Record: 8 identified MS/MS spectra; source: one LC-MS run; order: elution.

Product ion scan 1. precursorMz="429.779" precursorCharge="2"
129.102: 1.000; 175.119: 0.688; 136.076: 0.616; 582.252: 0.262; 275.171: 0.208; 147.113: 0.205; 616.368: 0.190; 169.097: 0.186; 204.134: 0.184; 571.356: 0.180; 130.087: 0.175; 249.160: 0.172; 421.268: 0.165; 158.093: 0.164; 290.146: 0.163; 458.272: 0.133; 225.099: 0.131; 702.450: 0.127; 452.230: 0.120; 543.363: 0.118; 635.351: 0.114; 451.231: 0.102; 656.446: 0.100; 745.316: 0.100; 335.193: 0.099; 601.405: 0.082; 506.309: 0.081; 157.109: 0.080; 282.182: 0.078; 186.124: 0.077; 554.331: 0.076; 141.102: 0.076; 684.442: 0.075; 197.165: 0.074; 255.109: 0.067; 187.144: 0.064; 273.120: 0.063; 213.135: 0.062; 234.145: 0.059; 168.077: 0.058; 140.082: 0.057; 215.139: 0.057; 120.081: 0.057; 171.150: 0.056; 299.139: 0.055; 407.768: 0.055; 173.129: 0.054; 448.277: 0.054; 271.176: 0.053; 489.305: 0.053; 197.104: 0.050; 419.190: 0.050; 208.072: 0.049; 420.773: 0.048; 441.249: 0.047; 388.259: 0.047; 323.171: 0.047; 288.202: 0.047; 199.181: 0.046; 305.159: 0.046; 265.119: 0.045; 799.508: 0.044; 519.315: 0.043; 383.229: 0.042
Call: KIPALTSK picked at isotope +1 - 90%
Interpreted peaks: 129.102 y1-H2O, 130.087 y1-NH3, 147.113 y1, 234.145 y2, 335.193 y3, 448.277 y4, 519.315 y5, 616.368 y6
Another precursor seems to contribute: RTTVLIR, charge 2, m/z 429.78; its peaks: 175.119 y1, 288.202 y2, 458.272 b4, 571.356 b5, 601.405 y5, 684.442 b6, 702.450 y6

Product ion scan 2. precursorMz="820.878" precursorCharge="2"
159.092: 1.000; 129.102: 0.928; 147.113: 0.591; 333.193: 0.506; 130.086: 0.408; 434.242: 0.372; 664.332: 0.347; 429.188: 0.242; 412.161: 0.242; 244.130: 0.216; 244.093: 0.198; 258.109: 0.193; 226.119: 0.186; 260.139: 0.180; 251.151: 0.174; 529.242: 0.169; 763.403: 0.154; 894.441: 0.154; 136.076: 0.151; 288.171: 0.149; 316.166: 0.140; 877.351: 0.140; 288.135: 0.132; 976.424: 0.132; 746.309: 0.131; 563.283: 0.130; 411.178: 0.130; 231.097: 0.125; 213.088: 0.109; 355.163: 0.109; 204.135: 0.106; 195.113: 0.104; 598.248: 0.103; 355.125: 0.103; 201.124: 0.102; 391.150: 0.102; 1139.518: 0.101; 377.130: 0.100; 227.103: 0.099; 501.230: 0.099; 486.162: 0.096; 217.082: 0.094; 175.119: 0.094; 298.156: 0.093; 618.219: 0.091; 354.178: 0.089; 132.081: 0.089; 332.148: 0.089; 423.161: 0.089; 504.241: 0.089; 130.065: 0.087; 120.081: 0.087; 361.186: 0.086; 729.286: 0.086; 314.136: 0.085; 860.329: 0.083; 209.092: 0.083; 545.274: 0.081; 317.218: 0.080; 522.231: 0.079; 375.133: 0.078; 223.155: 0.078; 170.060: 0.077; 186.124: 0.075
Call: KDQENMMVTETWK picked at isotope +1 - 99%
Interpreted peaks: 129.102 y1-H2O, 130.086 y1-NH3, 147.113 y1, 159.092 immonium W, 201.124 VT internal, 213.088 TE-H2O internal, 226.119 b2-H2O, 227.103 b2-NH3, 231.097 TE internal, 244.093 DQ internal, 244.130 b2, 258.109 QE internal, 260.139 TW-CO internal, 288.135 TW internal, 314.136 TET-H2O internal, 316.166 y2-NH3, 332.148 TET internal, 333.193 y2, 354.178 b3-H2O, 355.163 b3-NH3, 375.133 ENM internal, 377.130 NMM internal, 434.242 y3, 501.230 b4, 504.241 y8-H2O++, 545.274 y4-H2O, 563.283 y4, 598.248 b5-NH3, 664.332 y5, 729.286 b6-NH3, 746.309 b6, 763.403 y6, 860.329 b7-NH3, 877.351 b7, 894.441 y7, 976.424 b8, 1139.518 y9

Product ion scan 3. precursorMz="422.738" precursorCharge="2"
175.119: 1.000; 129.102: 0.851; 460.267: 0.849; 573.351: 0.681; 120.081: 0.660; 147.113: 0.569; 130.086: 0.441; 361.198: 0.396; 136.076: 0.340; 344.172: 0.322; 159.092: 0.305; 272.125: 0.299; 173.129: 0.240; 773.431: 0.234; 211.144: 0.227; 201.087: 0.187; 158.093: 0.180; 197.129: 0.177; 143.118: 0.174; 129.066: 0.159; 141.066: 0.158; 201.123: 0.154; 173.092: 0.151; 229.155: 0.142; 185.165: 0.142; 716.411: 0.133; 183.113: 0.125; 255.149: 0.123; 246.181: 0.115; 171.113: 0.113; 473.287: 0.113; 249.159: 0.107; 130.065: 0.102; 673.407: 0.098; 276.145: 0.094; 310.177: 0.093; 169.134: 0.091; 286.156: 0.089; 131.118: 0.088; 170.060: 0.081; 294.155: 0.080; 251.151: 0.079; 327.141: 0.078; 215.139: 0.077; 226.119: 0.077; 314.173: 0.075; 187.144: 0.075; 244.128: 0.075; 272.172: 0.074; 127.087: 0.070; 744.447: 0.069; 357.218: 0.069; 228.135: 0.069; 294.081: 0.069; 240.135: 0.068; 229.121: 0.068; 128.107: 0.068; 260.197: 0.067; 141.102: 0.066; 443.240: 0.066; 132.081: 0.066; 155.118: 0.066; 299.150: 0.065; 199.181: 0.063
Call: AGE[+14.0157]IVWR - 90%
Interpreted peaks: 129.066 b2, 158.093 y1-NH3, 159.092 immonium W, 175.119 y1, 244.128 a3, 272.125 b3, 314.173 GE[+14.0157]I internal, 344.172 y2-NH3, 361.198 y2, 443.240 y3-NH3, 460.267 y3, 573.351 y4, 716.411 y5, 773.431 y6

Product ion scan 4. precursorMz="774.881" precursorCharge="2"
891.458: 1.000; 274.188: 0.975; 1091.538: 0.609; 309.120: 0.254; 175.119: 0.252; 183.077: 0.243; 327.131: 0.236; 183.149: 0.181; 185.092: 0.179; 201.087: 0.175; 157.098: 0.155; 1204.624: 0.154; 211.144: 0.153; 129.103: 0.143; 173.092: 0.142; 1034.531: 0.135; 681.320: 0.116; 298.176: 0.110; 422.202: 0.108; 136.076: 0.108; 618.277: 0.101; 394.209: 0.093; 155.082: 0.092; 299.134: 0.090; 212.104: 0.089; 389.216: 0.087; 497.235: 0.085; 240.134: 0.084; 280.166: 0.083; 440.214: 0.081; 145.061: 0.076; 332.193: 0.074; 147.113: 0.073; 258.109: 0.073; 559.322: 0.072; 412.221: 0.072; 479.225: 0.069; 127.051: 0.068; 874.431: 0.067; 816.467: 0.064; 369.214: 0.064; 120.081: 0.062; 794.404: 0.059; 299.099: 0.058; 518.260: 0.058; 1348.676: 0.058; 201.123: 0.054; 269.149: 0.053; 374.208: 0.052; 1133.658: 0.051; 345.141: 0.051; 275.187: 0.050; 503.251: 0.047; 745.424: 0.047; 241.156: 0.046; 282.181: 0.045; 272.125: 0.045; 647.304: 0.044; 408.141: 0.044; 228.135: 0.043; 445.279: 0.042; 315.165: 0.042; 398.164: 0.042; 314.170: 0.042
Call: EAGSLGE[+14.0157]PLYEDVR - 90%
Interpreted peaks: 127.051 GS-H2O internal, 136.076 immonium Y, 145.061 GS internal, 173.092 a2, 175.119 y1, 183.077 b2-H2O, 183.149 PL-CO internal, 201.087 b2, 201.123 SL internal, 211.144 PL internal, 258.109 b3, 274.188 y2, 314.170 LGE[+14.0157] internal, 315.165 GSLG internal, 327.131 b4-H2O, 345.141 b4, 374.208 PLY internal, 389.216 y3, 408.141 YED internal, 440.214 b5-H2O, 497.235 b6-H2O, 503.251 PLYE internal, 518.260 y4, 618.277 PLYED internal, 681.320 y5, 794.404 y6, 874.431 y7-NH3, 891.458 y7, 1091.538 y9, 1204.624 y10, 1348.676 y12

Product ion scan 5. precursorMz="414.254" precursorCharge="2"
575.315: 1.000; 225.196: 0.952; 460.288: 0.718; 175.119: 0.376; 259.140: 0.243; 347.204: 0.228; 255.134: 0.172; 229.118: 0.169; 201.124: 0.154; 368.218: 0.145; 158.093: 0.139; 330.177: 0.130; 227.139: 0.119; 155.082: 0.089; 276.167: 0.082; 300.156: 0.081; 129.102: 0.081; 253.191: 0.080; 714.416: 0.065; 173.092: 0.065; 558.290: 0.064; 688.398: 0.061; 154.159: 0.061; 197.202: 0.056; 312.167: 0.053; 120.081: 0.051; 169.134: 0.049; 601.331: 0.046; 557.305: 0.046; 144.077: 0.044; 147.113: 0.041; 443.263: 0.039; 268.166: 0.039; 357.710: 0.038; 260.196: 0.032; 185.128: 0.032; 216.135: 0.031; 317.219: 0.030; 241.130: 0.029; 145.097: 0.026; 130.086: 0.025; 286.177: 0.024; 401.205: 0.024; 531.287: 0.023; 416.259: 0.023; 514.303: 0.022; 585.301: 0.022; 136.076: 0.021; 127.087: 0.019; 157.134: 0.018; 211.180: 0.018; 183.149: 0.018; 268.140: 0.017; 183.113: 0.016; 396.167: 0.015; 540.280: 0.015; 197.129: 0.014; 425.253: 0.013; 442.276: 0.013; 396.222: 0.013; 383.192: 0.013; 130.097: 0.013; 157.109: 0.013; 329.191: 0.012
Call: [+26.0157]-LLDLATR - 85% or another sequence or form - 15%
Interpreted peaks: 145.097 AT-CO internal, 155.082 AT-H2O internal, 157.109 y1-H2O, 157.134 LA-CO internal, 158.093 y1-NH3, 173.092 AT internal, 175.119 y1, 185.128 LA internal, 201.124 LD-CO internal, 225.196 a2, 229.118 LD internal, 253.191 b2, 259.140 y2-NH3, 268.166 LAT-H2O internal, 276.167 y2, 286.177 LAT internal, 300.156 DLA internal, 329.191 y3-H2O, 330.177 y3-NH3, 347.204 y3, 368.218 b3, 401.205 DLAT internal, 442.276 y4-H2O, 443.263 y4-NH3, 460.288 y4, 557.305 y5-H2O, 558.290 y5-NH3, 575.315 y5, 688.398 y6

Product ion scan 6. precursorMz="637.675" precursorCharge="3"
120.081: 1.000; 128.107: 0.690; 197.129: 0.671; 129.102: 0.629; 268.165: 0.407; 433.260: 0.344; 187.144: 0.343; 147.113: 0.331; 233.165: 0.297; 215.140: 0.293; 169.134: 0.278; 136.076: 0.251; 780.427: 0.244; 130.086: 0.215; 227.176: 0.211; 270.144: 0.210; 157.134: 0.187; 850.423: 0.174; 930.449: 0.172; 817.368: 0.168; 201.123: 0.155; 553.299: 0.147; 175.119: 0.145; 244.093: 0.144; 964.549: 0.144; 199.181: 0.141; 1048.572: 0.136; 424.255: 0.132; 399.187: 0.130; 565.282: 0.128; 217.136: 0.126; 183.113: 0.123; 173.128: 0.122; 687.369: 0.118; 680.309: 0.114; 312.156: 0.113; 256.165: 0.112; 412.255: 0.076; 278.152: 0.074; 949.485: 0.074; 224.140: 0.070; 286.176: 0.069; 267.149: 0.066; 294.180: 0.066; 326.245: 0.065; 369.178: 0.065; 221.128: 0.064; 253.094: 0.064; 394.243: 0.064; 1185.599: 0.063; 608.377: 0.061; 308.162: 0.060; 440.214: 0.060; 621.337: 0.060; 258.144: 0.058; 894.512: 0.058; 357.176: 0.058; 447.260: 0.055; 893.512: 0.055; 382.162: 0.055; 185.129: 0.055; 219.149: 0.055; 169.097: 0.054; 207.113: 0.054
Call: [+42.0106]-INEITIAALLHDVGMMK - 90%
Interpreted peaks: 128.107 a1, 129.102 y1-H2O, 130.086 y1-NH3, 147.113 y1, 256.165 IAA internal, 268.165 TIA-H2O internal, 270.144 b2, 278.152 y2, 286.176 TIA internal, 357.176 NEI internal, 382.162 b3-NH3, 399.187 b3, 565.282 y5, 680.309 y6, 817.368 y7, 930.449 y8, 1185.599 y11

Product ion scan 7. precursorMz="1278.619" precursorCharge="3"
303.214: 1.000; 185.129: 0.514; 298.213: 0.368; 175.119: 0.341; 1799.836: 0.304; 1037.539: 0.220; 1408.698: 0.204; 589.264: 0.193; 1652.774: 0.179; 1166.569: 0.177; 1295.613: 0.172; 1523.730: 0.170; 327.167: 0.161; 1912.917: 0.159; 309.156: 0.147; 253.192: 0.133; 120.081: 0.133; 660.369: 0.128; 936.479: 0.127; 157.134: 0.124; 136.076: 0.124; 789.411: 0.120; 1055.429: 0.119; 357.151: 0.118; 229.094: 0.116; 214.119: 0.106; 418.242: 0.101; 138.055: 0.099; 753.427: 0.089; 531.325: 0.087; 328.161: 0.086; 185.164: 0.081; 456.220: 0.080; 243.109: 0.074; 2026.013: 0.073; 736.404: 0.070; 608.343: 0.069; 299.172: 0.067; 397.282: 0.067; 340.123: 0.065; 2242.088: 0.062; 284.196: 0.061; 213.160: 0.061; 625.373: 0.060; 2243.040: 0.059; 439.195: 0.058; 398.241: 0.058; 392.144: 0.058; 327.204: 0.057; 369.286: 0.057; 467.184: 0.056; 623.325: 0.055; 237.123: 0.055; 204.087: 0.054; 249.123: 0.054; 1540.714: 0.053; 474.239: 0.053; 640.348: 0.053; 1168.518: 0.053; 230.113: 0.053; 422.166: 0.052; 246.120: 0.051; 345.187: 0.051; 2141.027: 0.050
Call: IAIVNNQPTQFDSYTDLLFEDLEETFEEIDKR picked at isotope +1 - 98%
Interpreted peaks: 120.081 immonium F, 136.076 immonium Y, 157.134 a2, 175.119 y1, 185.129 b2, 185.164 IV-CO internal, 213.160 IV internal, 214.119 VN internal, 229.094 NN internal, 230.113 TQ internal, 243.109 NQ internal, 249.123 TF internal, 284.196 AIV internal, 298.213 b3, 303.214 y2, 309.156 QPT-H2O internal, 327.167 QPT internal, 327.204 IVN internal, 328.161 VNN internal, 357.151 NNQ internal, 369.286 a4, 392.144 FED internal, 397.282 b4, 398.241 AIVN internal, 418.242 y3, 456.220 VNNQ internal, 474.239 PTQF internal, 531.325 y4, 589.264 PTQFD internal, 608.343 b6-NH3, 625.373 b6, 660.369 y5, 736.404 b7-NH3, 753.427 b7, 789.411 y6, 936.479 y7, 1166.569 y9, 1295.613 y10, 1408.698 y11, 1523.730 y12, 1540.714 y25++, 1652.774 y13, 1799.836 y14, 1912.917 y15, 2026.013 y16, 2141.027 y17, 2242.088 y18

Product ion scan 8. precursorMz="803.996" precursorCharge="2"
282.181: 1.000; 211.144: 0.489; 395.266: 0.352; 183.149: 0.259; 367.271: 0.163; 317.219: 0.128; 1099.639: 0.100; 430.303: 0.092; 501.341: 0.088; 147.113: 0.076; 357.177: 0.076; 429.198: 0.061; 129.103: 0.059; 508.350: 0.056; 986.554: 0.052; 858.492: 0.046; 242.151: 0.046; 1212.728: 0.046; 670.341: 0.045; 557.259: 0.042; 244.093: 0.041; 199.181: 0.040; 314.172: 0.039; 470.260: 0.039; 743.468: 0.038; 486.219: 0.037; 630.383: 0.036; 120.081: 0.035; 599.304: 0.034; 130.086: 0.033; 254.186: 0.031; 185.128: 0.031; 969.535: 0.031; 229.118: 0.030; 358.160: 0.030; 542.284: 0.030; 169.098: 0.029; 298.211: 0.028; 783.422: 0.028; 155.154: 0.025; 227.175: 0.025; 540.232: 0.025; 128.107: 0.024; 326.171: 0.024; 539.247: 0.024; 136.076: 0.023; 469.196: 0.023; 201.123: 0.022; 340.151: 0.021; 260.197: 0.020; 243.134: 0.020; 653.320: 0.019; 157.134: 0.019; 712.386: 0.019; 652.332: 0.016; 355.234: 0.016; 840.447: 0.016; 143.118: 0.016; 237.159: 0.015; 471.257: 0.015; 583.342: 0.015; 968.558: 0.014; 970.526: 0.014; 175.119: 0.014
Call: [+26.0157]-LAALIIQDLEAIGLK - 90%
Interpreted peaks: 129.103 y1-H2O, 130.086 y1-NH3, 147.113 y1, 157.134 AL-CO internal, 183.149 a2, 185.128 AL internal, 199.181 LI-CO internal, 201.123 DL-CO internal, 211.144 b2, 227.175 LI internal, 229.118 DL internal, 242.151 IQ internal, 243.134 LE internal, 244.093 QD internal, 254.186 a3, 260.197 y2, 282.181 b3, 298.211 ALI internal, 314.172 LEA internal, 317.219 y3, 340.151 DLE-H2O internal, 355.234 IIQ internal, 357.177 IQD internal, 358.160 DLE internal, 367.271 a4, 395.266 b4, 429.198 DLEA internal, 430.303 y4, 470.260 IIQD internal, 486.219 QDLE internal, 501.341 y5, 508.350 b5, 630.383 y6, 743.468 y7, 858.492 y8, 969.535 y9-NH3, 986.554 y9, 1099.639 y10, 1212.728 y11

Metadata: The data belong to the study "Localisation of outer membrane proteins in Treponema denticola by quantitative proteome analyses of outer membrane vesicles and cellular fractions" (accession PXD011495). The sample comes from Treponema denticola ATCC 35405. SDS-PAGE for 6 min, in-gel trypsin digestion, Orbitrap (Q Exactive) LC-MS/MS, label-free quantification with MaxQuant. Experimental condition: strain: ATCC 35405. Proteins were proteolysed with trypsin. Fragmentation by HCD; spectra measured on Q Exactive.